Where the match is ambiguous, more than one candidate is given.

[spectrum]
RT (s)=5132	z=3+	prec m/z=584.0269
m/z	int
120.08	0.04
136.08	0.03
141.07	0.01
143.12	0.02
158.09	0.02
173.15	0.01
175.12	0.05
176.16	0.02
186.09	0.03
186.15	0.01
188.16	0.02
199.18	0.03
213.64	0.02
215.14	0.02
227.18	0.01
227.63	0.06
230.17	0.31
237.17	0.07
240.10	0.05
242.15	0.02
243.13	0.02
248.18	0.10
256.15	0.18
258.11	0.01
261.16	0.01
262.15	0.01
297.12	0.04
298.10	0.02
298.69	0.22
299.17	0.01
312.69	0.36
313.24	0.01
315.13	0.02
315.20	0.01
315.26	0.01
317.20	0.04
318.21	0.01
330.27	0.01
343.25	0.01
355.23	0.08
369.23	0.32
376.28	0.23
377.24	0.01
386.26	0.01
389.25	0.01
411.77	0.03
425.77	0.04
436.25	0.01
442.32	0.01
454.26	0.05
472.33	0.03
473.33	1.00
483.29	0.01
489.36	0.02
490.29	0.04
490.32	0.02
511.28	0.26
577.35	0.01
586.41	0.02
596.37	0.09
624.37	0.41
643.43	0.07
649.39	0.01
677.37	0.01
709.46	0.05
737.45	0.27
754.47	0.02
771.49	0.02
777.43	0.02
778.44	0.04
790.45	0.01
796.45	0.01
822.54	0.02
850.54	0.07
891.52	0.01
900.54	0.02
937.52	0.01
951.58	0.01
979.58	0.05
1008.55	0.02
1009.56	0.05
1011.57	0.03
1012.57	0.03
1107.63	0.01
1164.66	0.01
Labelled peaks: 376.28 = y1 +K(+229.16) | 473.33 = y2 +P | 237.17 = y2^2 | 586.41 = y3 +I | 643.43 = y4 +G | 771.49 = y5 +Q | 900.54 = y6 +E | 317.20 = b1 +(+229.16)-S | 454.26 = b2 +H | 227.63 = b2^2 | 511.28 = b3 +G | 256.15 = b3^2 | 624.37 = b4 +L | 312.69 = b4^2 | 737.45 = b5 +L | 369.23 = b5^2 | 850.54 = b6 +I | 425.77 = b6^2 | 979.58 = b7 +E | 490.29 = b7^2 | 1107.63 = b8 +Q | 1164.66 = b9 +G | 754.47 = y5-NH3 | 436.25 = b2-H2O | 483.29 = a3 | 596.37 = a4 | 709.46 = a5 | 822.54 = a6 | 951.58 = a7 | 158.09 = int(QG-CO) | 186.09 = int(QG) | 199.18 = int(LL-CO) | 215.14 = int(IE-CO) | 227.18 = int(LL) | 240.10 = int(EQ-H2O) | 243.13 = int(IE) | 258.11 = int(EQ) | 297.12 = int(EQG-H2O) | 299.17 = int(QGI) | 315.13 = int(EQG) | 230.17 = intact tag
Possible peptides: {"(+229.16)-SHGLLIEQGIPK(+229.16)": "99%"}
PTMs: a TMT 6/10/11-plex tag on the N-terminus and a TMT 6/10/11-plex tag on K12 | Precursor error: +2.0 ppm | Explained intensity: 79% | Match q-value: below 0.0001

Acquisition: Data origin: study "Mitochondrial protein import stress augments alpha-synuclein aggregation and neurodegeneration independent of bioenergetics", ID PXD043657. Sample from Mus musculus. Sample details: material: spinal cord, Triton X-100 insoluble fraction; extract: 0.5% Triton X-100 insoluble fraction. Enzyme used for proteolysis: trypsin. MS/MS acquired on Orbitrap Fusion Lumos.